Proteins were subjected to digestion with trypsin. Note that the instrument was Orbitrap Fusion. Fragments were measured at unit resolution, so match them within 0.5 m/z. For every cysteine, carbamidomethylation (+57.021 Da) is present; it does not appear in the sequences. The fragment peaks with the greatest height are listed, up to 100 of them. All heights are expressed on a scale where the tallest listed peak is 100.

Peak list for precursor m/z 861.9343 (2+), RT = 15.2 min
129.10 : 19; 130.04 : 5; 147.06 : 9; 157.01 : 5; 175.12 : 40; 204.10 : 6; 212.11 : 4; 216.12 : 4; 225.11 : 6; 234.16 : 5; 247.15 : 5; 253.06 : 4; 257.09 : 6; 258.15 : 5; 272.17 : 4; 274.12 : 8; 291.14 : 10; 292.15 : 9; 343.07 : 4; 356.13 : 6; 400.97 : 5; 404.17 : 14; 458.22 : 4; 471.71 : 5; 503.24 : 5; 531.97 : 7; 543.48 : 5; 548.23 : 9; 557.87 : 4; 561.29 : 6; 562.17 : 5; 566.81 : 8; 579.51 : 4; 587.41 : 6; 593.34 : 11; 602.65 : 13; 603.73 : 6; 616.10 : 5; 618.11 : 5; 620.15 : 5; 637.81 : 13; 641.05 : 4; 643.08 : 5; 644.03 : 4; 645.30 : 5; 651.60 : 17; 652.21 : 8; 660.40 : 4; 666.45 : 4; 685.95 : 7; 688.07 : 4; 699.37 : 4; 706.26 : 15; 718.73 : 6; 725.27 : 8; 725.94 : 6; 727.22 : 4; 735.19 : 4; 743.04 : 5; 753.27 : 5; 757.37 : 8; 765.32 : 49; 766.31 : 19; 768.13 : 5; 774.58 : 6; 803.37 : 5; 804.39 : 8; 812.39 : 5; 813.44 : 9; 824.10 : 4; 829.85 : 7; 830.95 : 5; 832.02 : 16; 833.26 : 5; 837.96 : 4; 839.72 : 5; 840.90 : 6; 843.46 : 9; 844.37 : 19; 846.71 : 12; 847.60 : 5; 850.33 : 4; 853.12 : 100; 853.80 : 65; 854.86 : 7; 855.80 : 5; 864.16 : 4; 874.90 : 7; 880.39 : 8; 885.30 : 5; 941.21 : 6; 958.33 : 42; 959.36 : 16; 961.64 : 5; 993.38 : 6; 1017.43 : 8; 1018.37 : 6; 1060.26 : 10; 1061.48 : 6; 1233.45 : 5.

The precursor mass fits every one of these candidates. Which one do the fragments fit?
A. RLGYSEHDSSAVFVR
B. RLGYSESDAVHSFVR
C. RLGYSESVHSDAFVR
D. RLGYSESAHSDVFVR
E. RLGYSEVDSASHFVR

Best fit: A

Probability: 99%
Fragment ions: 175.12 (y1), 274.12 (y2), 765.32 (y7), 880.39 (y8), 1233.45 (y11), 706.26 (b6), 843.46 (b7), 958.33 (b8), 566.81 (b10 2+), 157.01 (y1-H2O), 257.09 (y2-NH3), 404.17 (y3-NH3), 503.24 (y4-NH3), 660.40 (y6-H2O), 253.06 (b2-NH3), 129.10 (a1), 853.12 (precursor-H2O 2+), 853.80 (precursor-NH3 2+), 766.31 (y7 iso1), 959.36 (b8 iso1)